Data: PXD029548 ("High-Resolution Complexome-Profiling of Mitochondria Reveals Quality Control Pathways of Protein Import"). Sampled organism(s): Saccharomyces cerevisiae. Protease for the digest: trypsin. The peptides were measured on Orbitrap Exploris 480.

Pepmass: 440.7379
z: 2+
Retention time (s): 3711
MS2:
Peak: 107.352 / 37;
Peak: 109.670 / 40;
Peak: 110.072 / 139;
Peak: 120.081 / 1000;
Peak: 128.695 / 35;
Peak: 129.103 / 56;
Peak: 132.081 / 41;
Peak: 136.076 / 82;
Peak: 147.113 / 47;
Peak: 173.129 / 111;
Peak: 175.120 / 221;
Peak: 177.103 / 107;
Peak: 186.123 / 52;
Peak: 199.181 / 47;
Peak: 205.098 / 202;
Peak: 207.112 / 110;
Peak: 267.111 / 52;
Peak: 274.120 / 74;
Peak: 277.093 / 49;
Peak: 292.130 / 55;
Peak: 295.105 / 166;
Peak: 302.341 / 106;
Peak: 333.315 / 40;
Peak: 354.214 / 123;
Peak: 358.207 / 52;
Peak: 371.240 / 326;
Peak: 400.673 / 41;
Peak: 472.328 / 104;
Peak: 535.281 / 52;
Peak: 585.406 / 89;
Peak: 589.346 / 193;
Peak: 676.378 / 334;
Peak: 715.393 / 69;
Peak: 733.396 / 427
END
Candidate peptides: {"FGSFAPVR": "high"}
Chemical formula: C42H61N11O10
Calculated monoisotopic mass: 879.4603 Da
Precursor mass error: +1.1 ppm
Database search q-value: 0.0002
Protein's organism: Saccharomyces cerevisiae
Neutral mass: 879.461 Da
Residues whose order the peaks leave open: F4-A5, P6-V7
Peak assignments: 175.120 -> y1+, 371.240 -> y3+, 589.346 -> y5+, 676.378 -> y6+, 733.396 -> y7+, 205.098 -> b2+, 292.130 -> b3+, 354.214 -> y3-NH3+, 715.393 -> y7-H2O+, 274.120 -> b3-H2O+, 177.103 -> a2+, 120.081 -> imm. F